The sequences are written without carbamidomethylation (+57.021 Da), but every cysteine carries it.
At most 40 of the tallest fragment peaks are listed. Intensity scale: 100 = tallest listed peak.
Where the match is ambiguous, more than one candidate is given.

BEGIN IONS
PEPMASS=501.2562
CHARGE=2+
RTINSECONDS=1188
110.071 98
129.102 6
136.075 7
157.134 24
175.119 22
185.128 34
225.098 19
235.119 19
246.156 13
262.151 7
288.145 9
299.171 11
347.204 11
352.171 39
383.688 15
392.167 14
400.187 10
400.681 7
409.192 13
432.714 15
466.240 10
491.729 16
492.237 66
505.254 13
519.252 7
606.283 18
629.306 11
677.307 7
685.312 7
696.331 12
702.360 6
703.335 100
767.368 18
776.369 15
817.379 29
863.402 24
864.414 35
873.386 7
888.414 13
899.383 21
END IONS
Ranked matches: {"LANPSEQSR": "high"}
Modified residues: none
Molecular formula: C40H68N14O16
Calculated monoisotopic mass: 1000.4938 Da
Bonds covered: 7 of 8
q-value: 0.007
Observed mass: 1000.498 Da
Order taken from the database: E6-Q7
Assignments:
ion	m/z
y1 +R	175.119
y2 +S	262.151
y4 +EQ	519.252
y5 +S	606.283
y6 +P	703.335
y6++	352.171
y7 +N	817.379
y7++	409.192
y8 +A	888.414
b2 +LA	185.128
b3 +N	299.171
y7-H2O++	400.187
y7-NH3++	400.681
a2	157.134

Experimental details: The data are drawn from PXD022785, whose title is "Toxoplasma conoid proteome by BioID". The origin of the sample is Toxoplasma gondii RH. Sample details: strain: RH Δku80 TATi; material: tachyzoites; treatment: biotin; dose: 150 µM; time: 24 h; medium: ED1 medium in human foreskin fibroblasts; extract: streptavidin pulldown. Protease: trypsin. Acquired on Q Exactive.